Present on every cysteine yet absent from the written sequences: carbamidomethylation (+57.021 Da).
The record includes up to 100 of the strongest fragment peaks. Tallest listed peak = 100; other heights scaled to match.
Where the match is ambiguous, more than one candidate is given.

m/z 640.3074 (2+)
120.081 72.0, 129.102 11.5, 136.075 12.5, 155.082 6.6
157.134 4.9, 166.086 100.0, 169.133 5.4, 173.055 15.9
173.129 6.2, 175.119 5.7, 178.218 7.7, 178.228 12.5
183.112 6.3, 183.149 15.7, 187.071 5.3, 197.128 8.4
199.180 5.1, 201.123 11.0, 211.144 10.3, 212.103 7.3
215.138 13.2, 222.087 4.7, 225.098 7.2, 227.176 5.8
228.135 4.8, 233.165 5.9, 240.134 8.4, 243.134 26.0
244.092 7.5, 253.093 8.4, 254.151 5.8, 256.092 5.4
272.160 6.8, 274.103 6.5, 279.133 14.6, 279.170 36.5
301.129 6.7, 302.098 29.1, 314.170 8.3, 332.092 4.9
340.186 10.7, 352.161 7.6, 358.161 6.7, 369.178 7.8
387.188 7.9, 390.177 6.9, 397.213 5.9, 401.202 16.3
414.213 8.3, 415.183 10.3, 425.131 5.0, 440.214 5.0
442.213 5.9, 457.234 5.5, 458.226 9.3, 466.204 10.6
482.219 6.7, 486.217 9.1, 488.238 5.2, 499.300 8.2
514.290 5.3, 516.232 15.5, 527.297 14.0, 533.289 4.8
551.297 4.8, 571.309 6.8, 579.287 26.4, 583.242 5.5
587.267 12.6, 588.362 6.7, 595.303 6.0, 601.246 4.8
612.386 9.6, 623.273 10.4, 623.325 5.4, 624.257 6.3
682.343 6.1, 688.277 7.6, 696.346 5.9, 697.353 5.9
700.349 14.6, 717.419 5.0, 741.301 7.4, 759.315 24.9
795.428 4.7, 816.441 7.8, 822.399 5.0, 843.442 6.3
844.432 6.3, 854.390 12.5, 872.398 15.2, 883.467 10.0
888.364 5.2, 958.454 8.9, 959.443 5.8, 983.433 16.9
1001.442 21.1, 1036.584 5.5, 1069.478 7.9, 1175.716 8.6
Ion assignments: imm. F (120.081), y1 (166.086), b2 (173.055), int SAL-H2O (254.151), int SAL (272.160), a3 (274.103), y2 (279.170), b3 (302.098), int ELA (314.170), int DEL (358.161), a4 (387.188), int SALE (401.202), b4 (415.183), a5 (458.226), b5 (486.217), b6 (601.246), b7 (688.277), b8-H2O (741.301), b8 (759.315), b9-H2O (854.390), b9 (872.398), b10-H2O (983.433), b10 (1001.442)
Match: GDELADSALEIF
Probability: 99%
Elemental formula: C56H86N12O22
Calculated monoisotopic mass: 1278.5980 Da
Mass error: +1.8 ppm
Bond coverage: 10 of 11
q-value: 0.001
From protein: Transforming growth factor-beta-induced protein ig-h3 (TGFBI, Q15582)
Residues: 643-654
Organism: Homo sapiens
Specificity: one end was not made by the enzyme

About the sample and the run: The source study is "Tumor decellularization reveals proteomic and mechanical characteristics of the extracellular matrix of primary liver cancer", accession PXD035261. Sampled organism(s): Homo sapiens. The proteins were cleaved with trypsin. Instrument: Orbitrap Fusion Lumos, HCD.